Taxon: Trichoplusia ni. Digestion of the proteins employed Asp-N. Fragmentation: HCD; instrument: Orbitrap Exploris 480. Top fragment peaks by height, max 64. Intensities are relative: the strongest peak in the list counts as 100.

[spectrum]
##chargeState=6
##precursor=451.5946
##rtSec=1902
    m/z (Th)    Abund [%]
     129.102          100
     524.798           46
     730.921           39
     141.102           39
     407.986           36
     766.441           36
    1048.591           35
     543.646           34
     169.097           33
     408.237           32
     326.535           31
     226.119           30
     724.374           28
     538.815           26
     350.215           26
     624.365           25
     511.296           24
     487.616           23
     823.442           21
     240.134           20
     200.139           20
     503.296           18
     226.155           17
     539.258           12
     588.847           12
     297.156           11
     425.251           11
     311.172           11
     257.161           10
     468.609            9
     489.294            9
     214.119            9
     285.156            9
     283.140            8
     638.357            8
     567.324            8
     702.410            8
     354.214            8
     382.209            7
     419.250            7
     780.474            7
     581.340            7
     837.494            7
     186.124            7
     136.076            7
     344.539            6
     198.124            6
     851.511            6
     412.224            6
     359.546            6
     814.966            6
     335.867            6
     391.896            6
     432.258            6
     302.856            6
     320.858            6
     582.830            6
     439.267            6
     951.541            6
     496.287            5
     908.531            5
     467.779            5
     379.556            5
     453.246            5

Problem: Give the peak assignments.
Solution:
524.798: y9²⁺
730.921: y14²⁺
141.102: internal-PA-CO
766.441: y15²⁺
1048.591: y9
543.646: y16³⁺
169.097: internal-PA
226.119: b2
724.374: y6
538.815: b12²⁺
624.365: y11²⁺
511.296: y15³⁺
487.616: y14³⁺
823.442: y7
240.134: b5-NH3²⁺
200.139: internal-AK
503.296: b11²⁺
226.155: internal-KP
539.258: y4
588.847: y10²⁺
297.156: b3
425.251: b4
311.172: b7-NH3²⁺
468.609: y13³⁺
214.119: internal-AAA
285.156: internal-AGGV
283.140: internal-PAGG
638.357: b7
567.324: b6
702.410: y13²⁺
382.209: internal-PAGGV
186.124: internal-GK
136.076: imm(Y)
198.124: a2
412.224: y7²⁺
359.546: b12³⁺
814.966: y16²⁺
335.867: b11³⁺
391.896: b13³⁺
432.258: b9²⁺
951.541: y8
496.287: b5
467.779: b10²⁺
453.246: internal-PAGGVA

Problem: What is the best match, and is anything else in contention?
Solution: PQAKAAAKPAAAPAGGVAKPKVGKSRNY, confident, 99%

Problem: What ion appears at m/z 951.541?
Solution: m/z 951.541 is identified as y8, representing the last 8 residues (KVGKSRNY), charge 1+.

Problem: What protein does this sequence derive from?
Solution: Large ribosomal subunit protein eL6 (LOC113503104, A0A7E5WJ27), residues 4 to 31.

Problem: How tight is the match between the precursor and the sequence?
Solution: Error in ppm: -2.1 (calculated m/z 451.5956).

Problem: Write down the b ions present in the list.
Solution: b2, b3, b4, b5, b6, b7, b9, b10, b11, b12 and b13.